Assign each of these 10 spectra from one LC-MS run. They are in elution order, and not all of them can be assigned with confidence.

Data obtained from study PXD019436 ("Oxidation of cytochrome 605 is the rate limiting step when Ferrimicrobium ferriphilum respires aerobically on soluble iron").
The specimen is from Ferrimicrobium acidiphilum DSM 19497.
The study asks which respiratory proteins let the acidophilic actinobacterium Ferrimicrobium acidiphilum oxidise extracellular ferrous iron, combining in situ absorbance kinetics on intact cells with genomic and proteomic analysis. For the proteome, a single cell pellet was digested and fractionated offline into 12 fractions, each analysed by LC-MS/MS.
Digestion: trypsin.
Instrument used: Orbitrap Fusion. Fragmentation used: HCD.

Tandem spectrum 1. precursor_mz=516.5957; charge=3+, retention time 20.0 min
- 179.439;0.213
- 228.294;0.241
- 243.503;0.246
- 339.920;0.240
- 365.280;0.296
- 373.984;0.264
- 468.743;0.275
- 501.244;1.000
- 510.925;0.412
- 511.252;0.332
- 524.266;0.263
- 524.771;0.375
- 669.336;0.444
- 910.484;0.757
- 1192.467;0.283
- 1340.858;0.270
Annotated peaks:
m/z 501.24: y4
m/z 669.34: b5
m/z 910.48: b7 +LQ
m/z 524.27: b8²⁺ +H
m/z 510.93: precursor-NH3³⁺
Call: RYVSYLQHPNDR
Confidence: medium, 75%
Could also be: something else (very low, 25%)

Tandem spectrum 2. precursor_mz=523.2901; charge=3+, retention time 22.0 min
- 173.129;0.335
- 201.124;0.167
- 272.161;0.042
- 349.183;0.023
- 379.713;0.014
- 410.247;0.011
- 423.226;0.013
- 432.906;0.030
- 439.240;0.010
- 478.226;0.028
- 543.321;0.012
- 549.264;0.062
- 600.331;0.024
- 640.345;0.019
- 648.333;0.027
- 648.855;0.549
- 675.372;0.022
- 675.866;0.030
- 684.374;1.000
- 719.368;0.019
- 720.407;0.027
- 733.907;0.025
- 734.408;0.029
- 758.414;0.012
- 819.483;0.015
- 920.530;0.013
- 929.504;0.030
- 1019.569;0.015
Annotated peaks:
m/z 349.18: y3 +SSR
m/z 478.23: y4 +E
m/z 549.26: y5 +A
m/z 648.33: y6 +V
m/z 719.37: y7 +A
m/z 929.50: y9 +PI
m/z 600.33: y11²⁺ +NR
m/z 648.86: y12²⁺ +P
m/z 432.91: y12³⁺
m/z 684.37: y13²⁺ +A
m/z 733.91: y14²⁺ +V
m/z 201.12: b2 +TV
m/z 272.16: b3 +A
m/z 920.53: b9
m/z 640.35: y12-NH3²⁺
m/z 675.37: y13-H2O²⁺
m/z 675.87: y13-NH3²⁺
m/z 173.13: a2
m/z 439.24: int APNR
m/z 734.41: y14²⁺ iso1
Call: TVAPNRPIAVAESSR
Confidence: high, 99%
Could also be: n/a

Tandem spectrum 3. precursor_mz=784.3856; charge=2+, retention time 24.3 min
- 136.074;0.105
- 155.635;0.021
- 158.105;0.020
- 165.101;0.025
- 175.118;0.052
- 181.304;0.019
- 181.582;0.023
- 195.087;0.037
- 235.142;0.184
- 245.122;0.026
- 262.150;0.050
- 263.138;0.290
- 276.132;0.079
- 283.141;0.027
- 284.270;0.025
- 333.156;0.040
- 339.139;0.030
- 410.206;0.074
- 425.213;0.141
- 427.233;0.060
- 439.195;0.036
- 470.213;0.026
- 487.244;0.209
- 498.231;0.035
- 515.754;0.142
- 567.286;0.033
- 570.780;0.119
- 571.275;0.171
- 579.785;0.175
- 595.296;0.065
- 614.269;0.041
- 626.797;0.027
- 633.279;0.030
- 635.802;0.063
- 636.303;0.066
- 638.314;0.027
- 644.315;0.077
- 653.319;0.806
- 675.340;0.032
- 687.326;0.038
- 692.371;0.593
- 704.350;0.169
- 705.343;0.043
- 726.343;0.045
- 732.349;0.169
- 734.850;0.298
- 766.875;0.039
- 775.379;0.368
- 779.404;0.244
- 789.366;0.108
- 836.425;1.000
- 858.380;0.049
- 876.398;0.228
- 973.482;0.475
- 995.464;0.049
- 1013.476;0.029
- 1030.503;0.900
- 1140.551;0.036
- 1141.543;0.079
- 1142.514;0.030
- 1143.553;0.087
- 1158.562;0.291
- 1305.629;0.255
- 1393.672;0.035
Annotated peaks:
m/z 175.12: y1 +R
m/z 262.15: y2 +S
m/z 425.21: y3 +Y
m/z 692.37: y6 +PGI
m/z 779.40: y7 +S
m/z 836.43: y8 +G
m/z 973.48: y9 +H
m/z 487.24: y9²⁺
m/z 1030.50: y10 +G
m/z 515.75: y10²⁺
m/z 1158.56: y11 +Q
m/z 579.79: y11²⁺
m/z 1305.63: y12 +F
m/z 653.32: y12²⁺
m/z 734.85: y13²⁺ +Y
m/z 263.14: b2 +VY
m/z 410.21: b3 +F
m/z 732.35: b6 +QGH
m/z 789.37: b7 +G
m/z 876.40: b8 +S
m/z 1143.55: b11 +PGI
m/z 245.12: y2-NH3
m/z 675.34: y6-NH3
m/z 1013.48: y10-NH3
m/z 1140.55: y11-H2O
m/z 1141.54: y11-NH3
m/z 570.78: y11-H2O²⁺
m/z 571.28: y11-NH3²⁺
m/z 644.32: y12-H2O²⁺
m/z 726.34: y13-NH3²⁺
m/z 858.38: b8-H2O
m/z 235.14: a2
m/z 704.35: a6
m/z 775.38: precursor-H2O²⁺
m/z 195.09: int GH
m/z 276.13: int FQ
m/z 333.16: int FQG
m/z 339.14: int GHGS
m/z 439.20: int YFQ
m/z 470.21: int FQGH
m/z 136.07: imm Y
Call: VYFQGHGSPGIYSR
Confidence: high, 99%
Could also be: n/a

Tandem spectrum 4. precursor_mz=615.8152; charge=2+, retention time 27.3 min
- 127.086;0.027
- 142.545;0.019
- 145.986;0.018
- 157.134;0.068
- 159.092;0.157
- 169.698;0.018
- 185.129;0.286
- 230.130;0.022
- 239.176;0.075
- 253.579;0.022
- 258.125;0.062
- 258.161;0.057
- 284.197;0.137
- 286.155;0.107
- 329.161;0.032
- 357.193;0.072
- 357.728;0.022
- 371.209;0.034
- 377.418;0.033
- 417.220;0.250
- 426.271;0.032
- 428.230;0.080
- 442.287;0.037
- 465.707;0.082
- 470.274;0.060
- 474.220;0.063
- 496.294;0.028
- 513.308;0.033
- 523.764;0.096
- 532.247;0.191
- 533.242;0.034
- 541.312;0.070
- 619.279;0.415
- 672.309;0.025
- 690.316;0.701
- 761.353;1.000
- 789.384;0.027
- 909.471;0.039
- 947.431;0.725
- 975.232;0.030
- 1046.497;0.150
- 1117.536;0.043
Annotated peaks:
m/z 417.22: y4
m/z 532.25: y5 +N[+0.9840]
m/z 619.28: y6 +S
m/z 690.32: y7 +A
m/z 761.35: y8 +A
m/z 947.43: y9 +W
m/z 474.22: y9²⁺
m/z 1046.50: y10 +V
m/z 1117.54: y11 +A
m/z 185.13: b2 +LA
m/z 284.20: b3 +V
m/z 470.27: b4 +W
m/z 541.31: b5 +A
m/z 672.31: y7-H2O
m/z 465.71: y9-NH3²⁺
m/z 157.13: a2
m/z 230.13: int WA-CO
m/z 258.13: int WA
m/z 258.16: int VW-CO
m/z 286.16: int VW
m/z 329.16: int WAA
m/z 357.19: int AVW
m/z 428.23: int AVWA
m/z 159.09: imm W
Call: LAVWAASN[+0.9840]GNAR
Confidence: high, 99%
Could also be: n/a

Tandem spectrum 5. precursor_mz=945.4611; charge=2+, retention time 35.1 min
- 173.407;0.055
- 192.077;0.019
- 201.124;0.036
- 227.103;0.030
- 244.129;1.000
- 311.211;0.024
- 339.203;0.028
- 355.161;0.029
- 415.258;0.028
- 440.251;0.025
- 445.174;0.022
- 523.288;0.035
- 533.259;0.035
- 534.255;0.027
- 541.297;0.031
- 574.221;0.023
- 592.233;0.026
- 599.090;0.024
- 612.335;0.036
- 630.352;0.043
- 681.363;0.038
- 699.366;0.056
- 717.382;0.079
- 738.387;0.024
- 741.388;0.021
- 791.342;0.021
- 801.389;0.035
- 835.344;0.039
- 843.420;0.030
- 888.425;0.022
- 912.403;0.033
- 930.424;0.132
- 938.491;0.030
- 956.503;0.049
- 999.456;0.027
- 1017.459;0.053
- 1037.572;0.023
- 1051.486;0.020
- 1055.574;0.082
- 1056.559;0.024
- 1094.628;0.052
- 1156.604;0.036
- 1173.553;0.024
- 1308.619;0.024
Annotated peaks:
m/z 244.13: y2 +PQ
m/z 835.34: y7
m/z 1173.55: y11
m/z 201.12: b2 +SL
m/z 415.26: b4 +IT
m/z 630.35: b7 +SGA
m/z 717.38: b8 +S
m/z 956.50: b11 +PAA
m/z 1055.57: b12 +V
m/z 1156.60: b13 +T
m/z 227.10: y2-NH3
m/z 355.16: y3-H2O
m/z 541.30: b6-H2O
m/z 612.34: b7-H2O
m/z 699.37: b8-H2O
m/z 938.49: b11-H2O
m/z 1037.57: b12-H2O
m/z 339.20: int PAAV
m/z 440.25: int PAAVT
Call: SLITSGASPAAVTTMEEPQ
Confidence: fairly high, 90%
Could also be: n/a

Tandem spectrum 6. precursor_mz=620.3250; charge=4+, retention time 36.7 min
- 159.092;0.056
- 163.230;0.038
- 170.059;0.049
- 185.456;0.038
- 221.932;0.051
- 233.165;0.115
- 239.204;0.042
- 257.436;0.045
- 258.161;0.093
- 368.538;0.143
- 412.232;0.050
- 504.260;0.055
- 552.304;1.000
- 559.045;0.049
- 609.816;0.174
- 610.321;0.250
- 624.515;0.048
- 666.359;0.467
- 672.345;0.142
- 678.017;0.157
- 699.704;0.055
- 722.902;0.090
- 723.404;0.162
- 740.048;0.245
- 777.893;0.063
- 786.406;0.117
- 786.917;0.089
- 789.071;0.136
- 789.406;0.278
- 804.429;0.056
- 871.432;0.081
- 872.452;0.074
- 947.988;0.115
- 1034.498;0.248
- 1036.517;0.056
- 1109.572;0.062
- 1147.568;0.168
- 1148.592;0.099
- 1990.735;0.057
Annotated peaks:
m/z 552.30: y9²⁺
m/z 368.54: y9³⁺
m/z 609.82: y10²⁺ +D
m/z 666.36: y11²⁺ +I
m/z 722.90: y12²⁺ +L
m/z 804.43: y13²⁺ +Y
m/z 947.99: y16²⁺ +GTE
m/z 678.02: y17³⁺ +H
m/z 1109.57: y19²⁺ +SV
m/z 740.05: y19³⁺
m/z 789.07: y20³⁺ +F
m/z 871.43: b8
m/z 1034.50: b9 +Y
m/z 233.17: a2
m/z 610.32: y10²⁺ iso1
m/z 789.41: y20³⁺ iso1
Call: LFSVHGTEYLIDPQSSYPLRR
Confidence: fairly high, 90%
Could also be: n/a

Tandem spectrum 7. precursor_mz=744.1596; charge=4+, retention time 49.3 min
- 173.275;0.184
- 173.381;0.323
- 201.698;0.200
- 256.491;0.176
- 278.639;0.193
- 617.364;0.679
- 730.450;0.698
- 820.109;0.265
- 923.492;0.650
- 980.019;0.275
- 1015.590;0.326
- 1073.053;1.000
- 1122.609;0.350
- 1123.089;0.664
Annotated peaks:
m/z 617.36: y5
m/z 730.45: y6 +I
m/z 1015.59: y9 +ADV
m/z 923.49: b16²⁺
m/z 980.02: b17²⁺ +I
m/z 1073.05: b19²⁺ +AD
m/z 1122.61: b20²⁺ +V
m/z 820.11: b22³⁺ +IT
Call: RPLVNLLTDW[+31.9898]AHPTQAIADVITIVER
Confidence: very low, 30%
Could also be: something else (medium, 70%)

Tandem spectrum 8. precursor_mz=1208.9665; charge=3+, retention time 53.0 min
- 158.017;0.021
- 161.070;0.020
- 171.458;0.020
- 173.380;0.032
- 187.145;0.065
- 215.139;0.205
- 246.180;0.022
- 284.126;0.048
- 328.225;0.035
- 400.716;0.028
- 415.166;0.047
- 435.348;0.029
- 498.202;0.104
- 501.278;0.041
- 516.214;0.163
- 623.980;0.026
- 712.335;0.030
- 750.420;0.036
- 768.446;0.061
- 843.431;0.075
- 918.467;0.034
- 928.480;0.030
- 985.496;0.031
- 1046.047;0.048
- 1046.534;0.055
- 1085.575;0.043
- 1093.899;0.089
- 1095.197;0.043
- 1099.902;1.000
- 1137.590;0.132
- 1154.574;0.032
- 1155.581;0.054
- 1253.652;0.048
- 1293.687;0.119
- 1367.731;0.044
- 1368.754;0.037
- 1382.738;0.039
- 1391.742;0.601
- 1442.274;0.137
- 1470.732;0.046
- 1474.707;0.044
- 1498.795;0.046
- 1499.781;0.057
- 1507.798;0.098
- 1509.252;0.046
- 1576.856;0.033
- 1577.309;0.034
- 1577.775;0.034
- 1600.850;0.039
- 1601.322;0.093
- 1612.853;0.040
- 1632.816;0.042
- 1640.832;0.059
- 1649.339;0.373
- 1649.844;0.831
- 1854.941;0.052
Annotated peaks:
m/z 1474.71: y12
m/z 1632.82: y14 +GT
m/z 1293.69: y24²⁺
m/z 1391.74: y26²⁺ +PV
m/z 1442.27: y27²⁺ +T
m/z 1507.80: y28²⁺ +M
m/z 1649.34: y31²⁺ +PGE
m/z 1099.90: y31³⁺
m/z 1137.59: y32³⁺ +I
m/z 215.14: b2 +TL
m/z 328.23: b3 +I
m/z 843.43: b8
m/z 1367.73: b14
m/z 1085.58: y19-NH3²⁺
m/z 1382.74: y26-H2O²⁺
m/z 1498.80: y28-H2O²⁺
m/z 1640.83: y31-NH3²⁺
m/z 187.15: a2
m/z 284.13: int PGE
m/z 415.17: int PGEM
m/z 516.21: int PGEMT
m/z 1649.84: y31²⁺ iso1
Call: TLIPGEMTPVGGTIALTNIIGTHEPFVDQ[+0.9840]FDVLK
Confidence: low, 60%
Could also be: something else (low, 40%)

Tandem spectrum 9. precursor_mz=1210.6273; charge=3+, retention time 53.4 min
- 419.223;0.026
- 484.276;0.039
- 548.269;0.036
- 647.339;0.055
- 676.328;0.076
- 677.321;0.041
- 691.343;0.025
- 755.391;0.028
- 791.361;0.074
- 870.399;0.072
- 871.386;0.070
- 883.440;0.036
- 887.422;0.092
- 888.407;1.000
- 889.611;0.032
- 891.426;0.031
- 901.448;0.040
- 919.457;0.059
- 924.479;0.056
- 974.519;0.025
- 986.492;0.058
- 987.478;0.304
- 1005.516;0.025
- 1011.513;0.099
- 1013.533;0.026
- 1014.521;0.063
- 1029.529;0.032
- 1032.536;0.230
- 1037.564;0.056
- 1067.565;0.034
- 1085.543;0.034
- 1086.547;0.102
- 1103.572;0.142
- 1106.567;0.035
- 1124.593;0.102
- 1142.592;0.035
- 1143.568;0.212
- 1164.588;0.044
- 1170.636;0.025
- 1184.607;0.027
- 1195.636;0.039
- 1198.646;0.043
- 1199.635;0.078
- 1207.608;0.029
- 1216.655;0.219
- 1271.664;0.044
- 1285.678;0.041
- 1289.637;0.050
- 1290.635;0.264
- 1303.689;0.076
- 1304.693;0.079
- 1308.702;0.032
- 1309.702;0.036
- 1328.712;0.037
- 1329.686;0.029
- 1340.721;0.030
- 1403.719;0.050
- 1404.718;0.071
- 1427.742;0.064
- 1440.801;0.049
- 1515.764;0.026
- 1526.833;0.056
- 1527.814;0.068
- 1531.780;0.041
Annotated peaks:
m/z 419.22: y4
m/z 548.27: y5 +E
m/z 676.33: y7 +GA
m/z 791.36: y8 +N[+0.9840]
m/z 888.41: y9 +P
m/z 987.48: y10 +V
m/z 1086.55: y11 +V
m/z 1143.57: y12 +G
m/z 1290.64: y13 +F
m/z 1403.72: y14 +I
m/z 1531.78: y15 +Q
m/z 1207.61: y24²⁺
m/z 484.28: b5
m/z 647.34: b6 +Y
m/z 919.46: b9 +GTN
m/z 1032.54: b10 +I
m/z 1103.57: b11 +A
m/z 1216.66: b12 +I
m/z 1303.69: b13 +S
m/z 870.40: y9-H2O
m/z 871.39: y9-NH3
m/z 1106.57: y22-H2O²⁺
m/z 1404.72: y28-NH3²⁺
m/z 901.45: b9-H2O
m/z 1014.52: b10-H2O
m/z 1198.65: b12-H2O
m/z 1199.64: b12-NH3
m/z 1285.68: b13-H2O
m/z 1304.69: b13 iso1
Call: EIVAAYGTNIAISPTIAGDLQQIFGVVPN[+0.9840]GAEGSQK
Confidence: fairly high, 95%
Could also be: n/a

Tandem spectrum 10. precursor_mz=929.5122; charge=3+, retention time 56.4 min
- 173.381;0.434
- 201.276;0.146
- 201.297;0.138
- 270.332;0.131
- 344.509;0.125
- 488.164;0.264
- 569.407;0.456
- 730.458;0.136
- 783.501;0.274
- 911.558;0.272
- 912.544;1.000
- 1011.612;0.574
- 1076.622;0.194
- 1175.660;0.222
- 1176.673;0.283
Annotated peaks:
m/z 569.41: y5
m/z 783.50: y7 +VN[+0.9840]
m/z 912.54: y8 +E
m/z 1011.61: y9 +V
m/z 730.46: b6
m/z 1076.62: b9 +QAF
Call: VLLQLYQAFVEGDADLVEVN[+0.9840]PLIVK
Confidence: fairly high, 85%
Could also be: something else (very low, 15%)